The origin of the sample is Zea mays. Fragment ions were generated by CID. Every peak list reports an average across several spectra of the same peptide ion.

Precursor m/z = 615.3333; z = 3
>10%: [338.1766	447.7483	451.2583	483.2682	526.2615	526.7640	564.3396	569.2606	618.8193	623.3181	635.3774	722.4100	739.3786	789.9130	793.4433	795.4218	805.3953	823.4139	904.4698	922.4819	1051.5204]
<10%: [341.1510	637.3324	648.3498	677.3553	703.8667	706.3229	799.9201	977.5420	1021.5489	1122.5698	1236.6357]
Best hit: FVVHPGWVEASALLYR, probability 99%
Molecular formula: C89H130N22O21
Calculated mass: 1842.9781 Da
Matched intensity: 86%
Cleavages seen: 10 of 15
Order taken from the database: F1-H4, P5-G6, Y15-R16
Fragment assignments: {"y2+": 338.1766, "int. PGW": 341.1510, "y3+": 451.2583, "b4+": 483.2682, "b9++": 526.2615, "b9++ isotope": 526.7640, "y4+": 564.3396, "int. PGWVE": 569.2606, "y5+": 635.3774, "b6+": 637.3324, "y6+": 722.4100, "y7+": 793.4433, "a7+": 795.4218, "b7-H2O+": 805.3953, "b7+": 823.4139, "b8-H2O+": 904.4698, "b8+": 922.4819, "y9+": 1021.5489, "b9+": 1051.5204, "b10+": 1122.5698}